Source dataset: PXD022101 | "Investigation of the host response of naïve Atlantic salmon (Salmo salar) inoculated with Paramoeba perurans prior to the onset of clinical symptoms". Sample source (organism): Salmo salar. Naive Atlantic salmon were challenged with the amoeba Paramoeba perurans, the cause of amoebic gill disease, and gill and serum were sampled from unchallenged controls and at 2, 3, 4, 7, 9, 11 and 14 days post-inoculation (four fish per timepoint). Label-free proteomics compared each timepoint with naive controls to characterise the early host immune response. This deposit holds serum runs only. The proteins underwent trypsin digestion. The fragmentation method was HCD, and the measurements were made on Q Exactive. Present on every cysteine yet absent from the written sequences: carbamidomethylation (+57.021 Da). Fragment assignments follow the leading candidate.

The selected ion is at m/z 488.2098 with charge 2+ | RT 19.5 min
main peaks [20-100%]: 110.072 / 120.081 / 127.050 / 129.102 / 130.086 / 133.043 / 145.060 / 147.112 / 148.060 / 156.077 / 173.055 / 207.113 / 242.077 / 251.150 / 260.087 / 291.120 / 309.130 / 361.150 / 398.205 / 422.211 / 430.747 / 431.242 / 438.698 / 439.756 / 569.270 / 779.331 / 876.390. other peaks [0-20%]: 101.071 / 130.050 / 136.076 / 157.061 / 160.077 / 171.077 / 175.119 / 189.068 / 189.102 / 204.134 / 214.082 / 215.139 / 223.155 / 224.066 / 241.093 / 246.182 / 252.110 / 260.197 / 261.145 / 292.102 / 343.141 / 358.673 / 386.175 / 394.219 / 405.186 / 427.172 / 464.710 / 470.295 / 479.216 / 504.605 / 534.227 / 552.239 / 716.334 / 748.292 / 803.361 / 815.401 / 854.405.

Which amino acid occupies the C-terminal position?
E (glutamate).

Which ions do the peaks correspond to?
m/z 148.06: y(1) +E
m/z 261.15: y(2) +L
m/z 398.21: y(3) +H
m/z 569.27: y(5) +GN
m/z 716.33: y(6) +F
m/z 358.67: y(6)²⁺
m/z 803.36: y(7) +S
m/z 173.06: b(2) +GD
m/z 260.09: b(3) +S
m/z 130.05: y(1)-H2O
m/z 552.24: y(5)-NH3
m/z 242.08: b(3)-H2O
m/z 145.06: a(2)
m/z 479.22: parent-H2O²⁺
m/z 309.13: internal-GNH
m/z 422.21: internal-GNHL
m/z 110.07: Imm-H
m/z 120.08: Imm-F

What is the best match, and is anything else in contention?
GDSFGNHLE, very strong

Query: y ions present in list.
y1, y2, y3, y5, y6 and y7.

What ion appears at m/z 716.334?
For m/z 716.334, the assignment is y(6): the last 6 residues (FGNHLE), charge 1+.